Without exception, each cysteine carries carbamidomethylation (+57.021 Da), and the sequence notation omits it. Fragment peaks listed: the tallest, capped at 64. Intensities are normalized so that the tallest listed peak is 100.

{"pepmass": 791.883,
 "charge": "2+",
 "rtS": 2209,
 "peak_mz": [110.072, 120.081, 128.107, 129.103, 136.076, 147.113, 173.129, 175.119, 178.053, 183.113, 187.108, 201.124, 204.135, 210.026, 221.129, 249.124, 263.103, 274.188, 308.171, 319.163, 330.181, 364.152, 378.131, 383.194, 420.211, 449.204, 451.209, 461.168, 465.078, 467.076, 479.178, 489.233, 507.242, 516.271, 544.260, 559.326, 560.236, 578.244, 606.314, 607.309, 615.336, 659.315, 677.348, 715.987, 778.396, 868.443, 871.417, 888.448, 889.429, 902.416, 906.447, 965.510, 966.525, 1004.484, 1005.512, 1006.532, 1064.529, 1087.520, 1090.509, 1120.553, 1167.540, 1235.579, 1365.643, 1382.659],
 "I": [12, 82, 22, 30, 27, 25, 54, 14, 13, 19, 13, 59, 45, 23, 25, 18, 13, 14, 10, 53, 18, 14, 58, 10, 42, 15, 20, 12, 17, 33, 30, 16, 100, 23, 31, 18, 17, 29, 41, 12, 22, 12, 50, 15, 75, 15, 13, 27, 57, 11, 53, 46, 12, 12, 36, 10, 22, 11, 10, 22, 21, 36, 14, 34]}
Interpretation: VTFDDVQTAVSTDGK [very high, 99%]
Modifications: none
Molecular formula: C67H107N17O27
Theoretical neutral mass: 1581.7522 Da
Bonds covered: 13 of 14
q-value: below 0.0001
Organism: Gibberella zeae
Fragment matches:
mz,ion
120.081,imm. F
129.103,y1-H2O
147.113,y1
173.129,a2
183.113,b2-H2O
187.108,y2-NH3
201.124,b2
204.135,y2
221.129,internal-TF-CO
249.124,internal-TF
263.103,internal-FD
319.163,y3
330.181,b3-H2O
364.152,internal-TFD
378.131,internal-FDD
420.211,y4
479.178,internal-TFDD
489.233,y5-H2O
507.242,y5
560.236,b5-H2O
578.244,b5
606.314,y6
677.348,y7
778.396,y8
888.448,y9-H2O
889.429,y9-NH3
906.447,y9
1120.553,y11
1235.579,y12
1382.659,y13
Another precursor seems to contribute: HGHIAVCGSVSVYNSDEPMALK [z=3] - b5 516.271, y5 559.326, b6 615.336, y10 1167.540

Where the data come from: Sample from Fusarium graminearum. Sample details: extract: stress granule-enriched fraction. Cleaved with trypsin. Instrument: Q Exactive.